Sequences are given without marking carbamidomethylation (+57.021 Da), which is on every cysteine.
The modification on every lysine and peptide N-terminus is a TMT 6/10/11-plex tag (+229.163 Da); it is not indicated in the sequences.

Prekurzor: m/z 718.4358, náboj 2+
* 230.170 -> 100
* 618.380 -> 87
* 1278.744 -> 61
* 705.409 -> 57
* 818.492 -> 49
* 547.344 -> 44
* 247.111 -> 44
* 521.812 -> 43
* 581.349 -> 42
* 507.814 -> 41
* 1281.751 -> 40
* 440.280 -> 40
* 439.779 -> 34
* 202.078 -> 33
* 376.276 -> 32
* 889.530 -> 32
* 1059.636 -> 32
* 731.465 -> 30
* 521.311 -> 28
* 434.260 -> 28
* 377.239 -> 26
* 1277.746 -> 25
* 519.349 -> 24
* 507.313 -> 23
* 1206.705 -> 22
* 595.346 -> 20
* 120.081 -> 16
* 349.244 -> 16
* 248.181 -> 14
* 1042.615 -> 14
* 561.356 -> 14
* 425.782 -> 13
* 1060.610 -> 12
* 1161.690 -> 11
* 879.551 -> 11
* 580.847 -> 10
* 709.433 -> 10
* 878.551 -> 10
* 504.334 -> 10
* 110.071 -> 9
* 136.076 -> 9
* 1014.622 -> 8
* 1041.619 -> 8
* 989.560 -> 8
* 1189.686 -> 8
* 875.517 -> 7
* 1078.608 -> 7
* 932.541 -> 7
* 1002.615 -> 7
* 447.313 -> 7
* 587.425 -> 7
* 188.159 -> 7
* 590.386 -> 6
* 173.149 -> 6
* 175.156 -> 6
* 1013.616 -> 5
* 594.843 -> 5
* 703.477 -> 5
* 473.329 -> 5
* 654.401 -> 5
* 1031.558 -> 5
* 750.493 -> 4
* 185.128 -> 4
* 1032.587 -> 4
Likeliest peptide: FGLALSGGGAK
P(correct): 99%
Other possibilities: none
Modifications: only the fixed ones; Molecular formula: C60[13C]8H112N14[15N]2O17; Precursor error: -2.1 ppm; Share of listed intensity explained: 55%; Order not shown by the fragments: none
Fragment matches:
120.08,imm. F
185.13,internal LA
230.17,whole tag
349.24,a1
376.28,y1
377.24,b1
434.26,b2
447.31,y2
504.33,y3
519.35,a3
521.31,y10-H2O^2
521.81,y10-NH3^2
547.34,b3
561.36,y4
590.39,a4
618.38,b4
705.41,y6
709.43,parent-H2O^2
731.47,b5
818.49,b6
875.52,b7
889.53,y8
932.54,b8
989.56,b9
1002.62,y9
1041.62,y10-H2O
1042.62,y10-NH3
1059.64,y10

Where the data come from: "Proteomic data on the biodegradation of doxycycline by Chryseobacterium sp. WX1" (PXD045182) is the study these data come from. The sample was obtained from Chryseobacterium sp. P567. Conditions of this sample: strain: WX1; material: cells; time: 24 h; medium: doxycycline degradation medium. Proteins were subjected to digestion with trypsin. Peptides were fragmented with HCD and the spectra were recorded on Orbitrap Exploris 480.